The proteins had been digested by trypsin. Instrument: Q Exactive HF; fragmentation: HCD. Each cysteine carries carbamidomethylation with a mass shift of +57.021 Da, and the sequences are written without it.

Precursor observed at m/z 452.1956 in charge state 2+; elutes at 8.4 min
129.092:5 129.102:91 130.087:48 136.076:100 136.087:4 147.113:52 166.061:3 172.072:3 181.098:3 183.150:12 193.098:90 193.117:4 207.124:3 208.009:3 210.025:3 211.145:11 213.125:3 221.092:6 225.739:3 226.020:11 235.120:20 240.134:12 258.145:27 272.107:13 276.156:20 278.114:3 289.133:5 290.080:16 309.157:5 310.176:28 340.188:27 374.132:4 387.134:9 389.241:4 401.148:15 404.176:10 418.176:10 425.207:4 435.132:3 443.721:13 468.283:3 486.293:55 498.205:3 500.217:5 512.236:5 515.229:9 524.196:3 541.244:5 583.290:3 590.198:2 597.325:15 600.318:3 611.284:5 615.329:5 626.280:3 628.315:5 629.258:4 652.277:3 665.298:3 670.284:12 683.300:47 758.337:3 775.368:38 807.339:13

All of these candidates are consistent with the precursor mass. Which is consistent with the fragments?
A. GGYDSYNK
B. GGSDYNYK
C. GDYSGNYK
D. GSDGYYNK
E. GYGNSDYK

E, namely GYGNSDYK.

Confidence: 99%
Fragment annotation: 147.113: y1+ +K; 310.176: y2+ +Y; 425.207: y3+ +D; 512.236: y4+ +S; 626.280: y5+ +N; 683.300: y6+ +G; 221.092: b2+ +GY; 278.114: b3+ +G; 129.102: y1-H2O+; 130.087: y1-NH3+; 193.098: a2+; 172.072: internal-GN; 374.132: internal-GNSD; 136.076: imm. Y